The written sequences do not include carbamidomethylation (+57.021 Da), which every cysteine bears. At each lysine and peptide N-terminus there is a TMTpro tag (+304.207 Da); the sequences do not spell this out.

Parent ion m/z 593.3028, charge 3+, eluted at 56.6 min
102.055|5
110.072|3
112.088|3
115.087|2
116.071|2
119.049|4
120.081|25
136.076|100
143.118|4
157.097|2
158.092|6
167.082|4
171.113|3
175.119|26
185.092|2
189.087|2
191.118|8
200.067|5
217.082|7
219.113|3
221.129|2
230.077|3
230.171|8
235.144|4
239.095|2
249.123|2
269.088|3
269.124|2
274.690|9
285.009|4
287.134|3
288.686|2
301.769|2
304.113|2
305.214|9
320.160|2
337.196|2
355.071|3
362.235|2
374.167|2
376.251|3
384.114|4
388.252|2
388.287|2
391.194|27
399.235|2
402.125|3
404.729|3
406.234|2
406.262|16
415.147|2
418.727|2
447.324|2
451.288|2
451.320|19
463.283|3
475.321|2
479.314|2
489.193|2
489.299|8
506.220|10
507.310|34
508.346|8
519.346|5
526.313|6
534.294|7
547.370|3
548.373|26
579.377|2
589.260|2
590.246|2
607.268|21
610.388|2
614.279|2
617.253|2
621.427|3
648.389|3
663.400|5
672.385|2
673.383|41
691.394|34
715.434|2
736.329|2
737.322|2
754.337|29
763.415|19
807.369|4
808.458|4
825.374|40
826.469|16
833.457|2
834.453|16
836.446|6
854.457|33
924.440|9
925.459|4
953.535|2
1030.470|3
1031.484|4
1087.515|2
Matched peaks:
| m/z | ion |
|---|---|
| 175.119 | y1 |
| 391.194 | y3 |
| 506.220 | y4 |
| 607.268 | y5 |
| 754.337 | y6 |
| 825.374 | y7 |
| 924.440 | y8 |
| 1087.515 | y9 |
| 406.262 | b1 |
| 507.310 | b2 |
| 691.394 | b4 |
| 854.457 | b5 |
| 953.535 | b6 |
| 158.092 | y1-NH3 |
| 287.134 | y2-NH3 |
| 374.167 | y3-NH3 |
| 489.193 | y4-NH3 |
| 589.260 | y5-H2O |
| 590.246 | y5-NH3 |
| 736.329 | y6-H2O |
| 807.369 | y7-H2O |
| 489.299 | b2-H2O |
| 673.383 | b4-H2O |
| 836.446 | b5-H2O |
| 479.314 | a2 |
| 663.400 | a4 |
| 143.118 | internal-VA-CO |
| 157.097 | internal-PS-CO |
| 167.082 | internal-PS-H2O |
| 171.113 | internal-VA |
| 185.092 | internal-PS |
| 189.087 | internal-TD-CO |
| 191.118 | internal-AF-CO |
| 217.082 | internal-TD |
| 219.113 | internal-AF |
| 221.129 | internal-FT-CO |
| 249.123 | internal-FT |
| 304.113 | internal-TDS |
| 320.160 | internal-AFT |
| 102.055 | immonium E |
| 112.088 | immonium R-NH3 |
| 120.081 | immonium F |
| 136.076 | immonium Y |
| 305.214 | tag ion |
Best candidate: TTPSYVAFTDSER - confident, 99%
Monoisotopic mass: 1776.8855 Da
Intensity explained: 68%
Cleavages seen: 10 of 12
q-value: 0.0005
Precursor neutral mass: 1776.887 Da
Order not shown by the fragments: P3-S4, S11-E12

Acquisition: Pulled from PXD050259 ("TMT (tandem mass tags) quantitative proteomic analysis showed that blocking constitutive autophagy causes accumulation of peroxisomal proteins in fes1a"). Sample organism: Arabidopsis thaliana. Digestion was done with trypsin. These are HCD spectra acquired on Q Exactive HF.